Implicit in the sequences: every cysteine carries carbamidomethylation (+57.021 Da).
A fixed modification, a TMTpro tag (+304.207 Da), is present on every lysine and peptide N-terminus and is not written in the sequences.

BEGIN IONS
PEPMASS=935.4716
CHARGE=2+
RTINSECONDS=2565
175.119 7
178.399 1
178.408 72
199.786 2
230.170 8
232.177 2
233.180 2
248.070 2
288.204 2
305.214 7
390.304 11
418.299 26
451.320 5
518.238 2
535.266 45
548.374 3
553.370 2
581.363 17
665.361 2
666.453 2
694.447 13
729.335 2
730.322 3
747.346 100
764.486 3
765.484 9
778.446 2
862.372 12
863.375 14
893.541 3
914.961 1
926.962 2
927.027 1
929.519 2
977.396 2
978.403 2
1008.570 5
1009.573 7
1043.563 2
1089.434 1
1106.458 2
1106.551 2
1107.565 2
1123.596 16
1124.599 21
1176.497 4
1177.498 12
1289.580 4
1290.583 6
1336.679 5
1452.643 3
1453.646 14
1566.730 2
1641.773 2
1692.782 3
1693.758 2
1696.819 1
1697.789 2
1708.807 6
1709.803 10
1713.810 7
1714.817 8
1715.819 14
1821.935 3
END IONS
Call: LYLAQDDPDSCLR
Reliability: 0.99
Modified residues: only the fixed ones
Formula: C74[13C]7H129N19[15N]2O27S
Error: +1.3 ppm
Share of listed intensity explained: 59%
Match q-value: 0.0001
From protein: Tetratricopeptide repeat protein 21B (TTC21B, Q7Z4L5)
Residues: 927-939
Organism: Homo sapiens
Observed mass: 1868.929 Da
Marked peaks:
175.119: y1
248.070: int(SC)
288.204: y2
305.214: whole tag
390.304: a1
418.299: b1
518.238: y4-17
535.266: y4
553.370: a2
581.363: b2
666.453: a3
694.447: b3
729.335: y6-18
730.322: y6-17
747.346: y6
765.484: b4
862.372: y7
893.541: b5
926.962: parent-17(2+)
977.396: y8
978.403: y8 M+1
1008.570: b6
1123.596: b7
1124.599: b7 M+1
1176.497: y10
1289.580: y11
1290.583: y11 M+1
1452.643: y12

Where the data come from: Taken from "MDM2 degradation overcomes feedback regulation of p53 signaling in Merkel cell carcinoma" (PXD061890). Sample species: Homo sapiens. Protein digestion was performed with trypsin. Instrument = Orbitrap Fusion Lumos; fragmentation = HCD.